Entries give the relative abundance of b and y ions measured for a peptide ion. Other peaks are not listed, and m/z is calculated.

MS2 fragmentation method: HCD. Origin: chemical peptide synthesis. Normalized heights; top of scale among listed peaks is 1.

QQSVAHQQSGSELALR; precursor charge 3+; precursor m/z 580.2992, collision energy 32
m/z:175.1190 | intensity:0.87 | ann:y1
m/z:236.6657 | intensity:0.05 | ann:y4++
m/z:257.1244 | intensity:0.17 | ann:b2
m/z:288.2030 | intensity:0.15 | ann:y2
m/z:301.1870 | intensity:0.01 | ann:y5++
m/z:344.1565 | intensity:0.04 | ann:b3
m/z:344.7030 | intensity:0.03 | ann:y6++
m/z:359.2401 | intensity:0.66 | ann:y3
m/z:443.2249 | intensity:0.01 | ann:b4
m/z:454.2227 | intensity:0.01 | ann:b8++
m/z:472.3242 | intensity:0.65 | ann:y4
m/z:497.7387 | intensity:0.01 | ann:b9++
m/z:544.7884 | intensity:0.07 | ann:y10++
m/z:601.3668 | intensity:0.46 | ann:y5
m/z:613.3178 | intensity:0.48 | ann:y11++
m/z:634.2867 | intensity:0.25 | ann:b12++
m/z:648.8364 | intensity:0.52 | ann:y12++
m/z:651.3209 | intensity:0.06 | ann:b6
m/z:688.3988 | intensity:0.38 | ann:y6
m/z:698.3706 | intensity:0.23 | ann:y13++
m/z:741.8866 | intensity:1.00 | ann:y14++
m/z:745.4203 | intensity:0.84 | ann:y7
m/z:779.3795 | intensity:0.14 | ann:b7
m/z:782.8893 | intensity:0.03 | ann:b15++
m/z:832.4523 | intensity:0.85 | ann:y8
m/z:907.4380 | intensity:0.04 | ann:b8
m/z:960.5109 | intensity:0.75 | ann:y9
m/z:1088.5695 | intensity:0.40 | ann:y10
m/z:1225.6284 | intensity:0.13 | ann:y11

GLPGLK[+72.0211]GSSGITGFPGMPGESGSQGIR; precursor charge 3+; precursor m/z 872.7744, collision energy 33
m/z:171.1128 | intensity:0.04 | ann:b2
m/z:175.1190 | intensity:0.18 | ann:y1
m/z:268.1656 | intensity:0.10 | ann:b3
m/z:288.2030 | intensity:0.04 | ann:y2
m/z:325.1870 | intensity:0.04 | ann:b4
m/z:352.6879 | intensity:0.05 | ann:y7++
m/z:438.2711 | intensity:0.15 | ann:b5
m/z:695.4086 | intensity:0.04 | ann:b7
m/z:704.3686 | intensity:1.00 | ann:y7
m/z:815.4189 | intensity:0.09 | ann:b17++
m/z:863.9453 | intensity:0.05 | ann:b18++

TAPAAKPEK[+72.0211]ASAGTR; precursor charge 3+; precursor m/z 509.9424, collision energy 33
m/z:173.0921 | intensity:0.14 | ann:b2
m/z:175.1190 | intensity:0.09 | ann:y1
m/z:333.1881 | intensity:0.08 | ann:y3
m/z:404.2252 | intensity:0.12 | ann:y4
m/z:491.2572 | intensity:0.32 | ann:y5
m/z:494.7565 | intensity:0.40 | ann:y9++
m/z:558.8040 | intensity:0.13 | ann:y10++
m/z:562.2944 | intensity:0.24 | ann:y6
m/z:594.3226 | intensity:0.22 | ann:y11++
m/z:629.8411 | intensity:0.57 | ann:y12++
m/z:678.3675 | intensity:0.37 | ann:y13++
m/z:762.4105 | intensity:0.09 | ann:y7
m/z:891.4531 | intensity:0.05 | ann:y8
m/z:988.5058 | intensity:1.00 | ann:y9
m/z:1116.6007 | intensity:0.03 | ann:y10

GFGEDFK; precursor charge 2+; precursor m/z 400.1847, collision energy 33
m/z:147.1128 | intensity:0.50 | ann:y1
m/z:205.0972 | intensity:0.14 | ann:b2
m/z:262.1186 | intensity:0.04 | ann:b3
m/z:294.1812 | intensity:1.00 | ann:y2
m/z:409.2082 | intensity:0.22 | ann:y3
m/z:538.2507 | intensity:0.06 | ann:y4
m/z:595.2722 | intensity:0.83 | ann:y5

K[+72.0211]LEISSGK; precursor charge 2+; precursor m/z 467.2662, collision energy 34
m/z:147.1128 | intensity:0.20 | ann:y1
m/z:204.1343 | intensity:0.28 | ann:y2
m/z:291.1663 | intensity:0.40 | ann:y3
m/z:314.2074 | intensity:0.24 | ann:b2
m/z:378.1983 | intensity:0.75 | ann:y4
m/z:443.2500 | intensity:0.27 | ann:b3
m/z:491.2824 | intensity:0.41 | ann:y5
m/z:620.3250 | intensity:1.00 | ann:y6
m/z:733.4091 | intensity:0.51 | ann:y7

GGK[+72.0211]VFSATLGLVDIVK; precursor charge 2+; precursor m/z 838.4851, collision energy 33
m/z:115.0502 | intensity:0.01 | ann:b2
m/z:147.1128 | intensity:0.08 | ann:y1
m/z:246.1812 | intensity:0.08 | ann:y2
m/z:315.1663 | intensity:1.00 | ann:b3
m/z:359.2653 | intensity:0.03 | ann:y3
m/z:414.2347 | intensity:0.11 | ann:b4
m/z:474.2922 | intensity:0.12 | ann:y4
m/z:561.3031 | intensity:0.04 | ann:b5
m/z:573.3607 | intensity:0.09 | ann:y5
m/z:648.3351 | intensity:0.01 | ann:b6
m/z:686.4447 | intensity:0.04 | ann:y6
m/z:719.3723 | intensity:0.02 | ann:b7
m/z:743.4662 | intensity:0.17 | ann:y7
m/z:820.4199 | intensity:0.01 | ann:b8
m/z:856.5502 | intensity:0.08 | ann:y8
m/z:957.5979 | intensity:0.14 | ann:y9
m/z:1028.6350 | intensity:0.11 | ann:y10
m/z:1115.6670 | intensity:0.25 | ann:y11
m/z:1262.7355 | intensity:0.39 | ann:y12
m/z:1361.8038 | intensity:0.12 | ann:y13

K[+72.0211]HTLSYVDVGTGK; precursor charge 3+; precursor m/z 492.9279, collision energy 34
m/z:147.1128 | intensity:0.16 | ann:y1
m/z:181.6053 | intensity:0.02 | ann:y4++
m/z:204.1343 | intensity:0.35 | ann:y2
m/z:220.1186 | intensity:0.01 | ann:b3++
m/z:305.1819 | intensity:0.22 | ann:y3
m/z:320.1767 | intensity:0.03 | ann:b5++
m/z:338.1823 | intensity:0.59 | ann:b2
m/z:338.1872 | intensity:0.59 | ann:y7++
m/z:362.2034 | intensity:0.69 | ann:y4
m/z:439.2299 | intensity:0.24 | ann:b3
m/z:461.2718 | intensity:0.41 | ann:y5
m/z:552.3140 | intensity:0.16 | ann:b4
m/z:558.2902 | intensity:0.11 | ann:b9++
m/z:576.2988 | intensity:1.00 | ann:y6
m/z:639.3461 | intensity:0.31 | ann:b5
m/z:675.3672 | intensity:0.27 | ann:y7
m/z:802.4094 | intensity:0.28 | ann:b6
m/z:838.4305 | intensity:0.05 | ann:y8
m/z:901.4778 | intensity:0.02 | ann:b7
m/z:925.4625 | intensity:0.01 | ann:y9
m/z:1016.5048 | intensity:0.08 | ann:b8

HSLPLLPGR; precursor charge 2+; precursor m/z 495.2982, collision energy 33
m/z:175.1190 | intensity:0.48 | ann:y1
m/z:225.0982 | intensity:0.54 | ann:b2
m/z:278.1843 | intensity:0.05 | ann:y5++
m/z:326.7107 | intensity:0.04 | ann:y6++
m/z:329.1932 | intensity:0.11 | ann:y3
m/z:338.1823 | intensity:0.15 | ann:b3
m/z:442.2773 | intensity:0.04 | ann:y4
m/z:548.3191 | intensity:0.02 | ann:b5
m/z:555.3613 | intensity:0.03 | ann:y5
m/z:652.4141 | intensity:1.00 | ann:y6
m/z:661.4032 | intensity:0.02 | ann:b6
m/z:765.4981 | intensity:0.35 | ann:y7
m/z:852.5302 | intensity:0.48 | ann:y8

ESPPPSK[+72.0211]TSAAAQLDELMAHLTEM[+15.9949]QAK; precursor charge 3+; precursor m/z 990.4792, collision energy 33
m/z:147.1128 | intensity:0.46 | ann:y1
m/z:217.0819 | intensity:0.17 | ann:b2
m/z:218.1499 | intensity:0.38 | ann:y2
m/z:314.1347 | intensity:0.09 | ann:b3
m/z:346.2085 | intensity:0.16 | ann:y3
m/z:398.1978 | intensity:0.04 | ann:b7++
m/z:411.1874 | intensity:0.25 | ann:b4
m/z:487.2422 | intensity:0.41 | ann:y8++
m/z:493.2439 | intensity:0.39 | ann:y4
m/z:522.7607 | intensity:0.18 | ann:y9++
m/z:588.2810 | intensity:0.20 | ann:y10++
m/z:622.2865 | intensity:0.18 | ann:y5
m/z:644.8231 | intensity:0.24 | ann:y11++
m/z:709.3444 | intensity:0.18 | ann:y12++
m/z:723.3342 | intensity:0.83 | ann:y6
m/z:766.8578 | intensity:0.10 | ann:y13++
m/z:795.3883 | intensity:0.14 | ann:b7
m/z:823.3998 | intensity:0.10 | ann:y14++
m/z:836.4182 | intensity:0.91 | ann:y7
m/z:887.4291 | intensity:0.21 | ann:y15++
m/z:897.9415 | intensity:0.05 | ann:b17++
m/z:922.9477 | intensity:0.14 | ann:y16++
m/z:958.4662 | intensity:0.14 | ann:y17++
m/z:973.4772 | intensity:1.00 | ann:y8
m/z:993.9848 | intensity:0.15 | ann:y18++
m/z:1037.5009 | intensity:0.20 | ann:y19++
m/z:1044.5143 | intensity:0.88 | ann:y9
m/z:1088.0247 | intensity:0.23 | ann:y20++
m/z:1124.0518 | intensity:0.06 | ann:b21++
m/z:1125.5422 | intensity:0.10 | ann:b11
m/z:1175.5547 | intensity:0.70 | ann:y10
m/z:1188.0826 | intensity:0.09 | ann:y21++
m/z:1196.5793 | intensity:0.07 | ann:b12
m/z:1231.5988 | intensity:0.10 | ann:y22++
m/z:1280.1251 | intensity:0.47 | ann:y23++
m/z:1288.6388 | intensity:0.34 | ann:y11
m/z:1328.6515 | intensity:0.55 | ann:y24++
m/z:1417.6814 | intensity:0.19 | ann:y12
m/z:1532.7084 | intensity:0.30 | ann:y13
m/z:1645.7924 | intensity:0.19 | ann:y14
m/z:1773.8510 | intensity:0.07 | ann:y15
m/z:1844.8881 | intensity:0.08 | ann:y16

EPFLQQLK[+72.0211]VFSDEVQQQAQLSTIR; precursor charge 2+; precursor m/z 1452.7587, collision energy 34
m/z:175.1190 | intensity:0.88 | ann:y1
m/z:476.2827 | intensity:0.71 | ann:y4
m/z:589.3668 | intensity:0.63 | ann:y5
m/z:1044.5796 | intensity:0.46 | ann:y9
m/z:1172.6382 | intensity:0.46 | ann:y10
m/z:1271.7067 | intensity:0.57 | ann:y11
m/z:1400.7493 | intensity:0.81 | ann:y12
m/z:1602.8082 | intensity:1.00 | ann:y14
m/z:1749.8766 | intensity:0.46 | ann:y15

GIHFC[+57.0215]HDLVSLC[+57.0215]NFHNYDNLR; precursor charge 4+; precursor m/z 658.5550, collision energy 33
m/z:171.1128 | intensity:0.07 | ann:b2
m/z:175.1190 | intensity:0.17 | ann:y1
m/z:288.2030 | intensity:0.05 | ann:y2
m/z:308.1717 | intensity:0.17 | ann:b3
m/z:376.6685 | intensity:0.09 | ann:b6++
m/z:398.1880 | intensity:0.05 | ann:y9+++
m/z:402.2459 | intensity:0.23 | ann:y3
m/z:434.1819 | intensity:1.00 | ann:b7++
m/z:455.2401 | intensity:0.04 | ann:b4
m/z:466.2227 | intensity:0.09 | ann:y7++
m/z:490.7240 | intensity:0.24 | ann:b8++
m/z:517.2729 | intensity:0.09 | ann:y4
m/z:539.7569 | intensity:0.03 | ann:y8++
m/z:540.2582 | intensity:0.11 | ann:b9++
m/z:583.7742 | intensity:0.05 | ann:b10++
m/z:596.7783 | intensity:0.05 | ann:y9++
m/z:615.2708 | intensity:0.06 | ann:b5
m/z:672.9830 | intensity:0.05 | ann:y16+++
m/z:676.7936 | intensity:0.29 | ann:y10++
m/z:680.3362 | intensity:0.20 | ann:y5
m/z:720.3315 | intensity:0.03 | ann:b12++
m/z:726.3265 | intensity:0.03 | ann:y17+++
m/z:733.3357 | intensity:0.15 | ann:y11++
m/z:752.3297 | intensity:0.04 | ann:b6
m/z:776.8517 | intensity:0.51 | ann:y12++
m/z:777.3530 | intensity:0.48 | ann:b13++
m/z:794.3792 | intensity:0.50 | ann:y6
m/z:821.0356 | intensity:0.04 | ann:y19+++
m/z:826.3859 | intensity:0.22 | ann:y13++
m/z:867.3566 | intensity:0.16 | ann:b7
m/z:882.9279 | intensity:0.09 | ann:y14++
m/z:931.4380 | intensity:0.42 | ann:y7
m/z:940.4414 | intensity:0.06 | ann:y15++
m/z:980.4407 | intensity:0.07 | ann:b8
m/z:1008.9709 | intensity:0.03 | ann:y16++
m/z:1078.5065 | intensity:0.15 | ann:y8
m/z:1079.5092 | intensity:0.11 | ann:b9
m/z:1088.9862 | intensity:0.02 | ann:y17++
m/z:1192.5494 | intensity:0.14 | ann:y9
m/z:1352.5801 | intensity:0.13 | ann:y10
m/z:1465.6641 | intensity:0.03 | ann:y11
m/z:1552.6962 | intensity:0.05 | ann:y12
m/z:1553.6987 | intensity:0.04 | ann:b13

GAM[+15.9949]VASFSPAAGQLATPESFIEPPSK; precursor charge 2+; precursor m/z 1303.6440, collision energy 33
m/z:147.1128 | intensity:0.07 | ann:y1
m/z:276.1013 | intensity:0.19 | ann:b3
m/z:331.1976 | intensity:0.11 | ann:y3
m/z:375.1697 | intensity:0.10 | ann:b4
m/z:428.2504 | intensity:1.00 | ann:y4
m/z:446.2068 | intensity:0.07 | ann:b5
m/z:533.2388 | intensity:0.07 | ann:b6
m/z:557.2930 | intensity:0.07 | ann:y5
m/z:767.3392 | intensity:0.06 | ann:b8
m/z:904.4775 | intensity:0.08 | ann:y8
m/z:1130.5729 | intensity:0.31 | ann:y10
m/z:1231.6205 | intensity:0.08 | ann:y11
m/z:1302.6576 | intensity:0.10 | ann:y12
m/z:1415.7417 | intensity:0.07 | ann:y13
m/z:1600.8217 | intensity:0.06 | ann:y15
m/z:1839.9487 | intensity:0.09 | ann:y18
m/z:1926.9807 | intensity:0.05 | ann:y19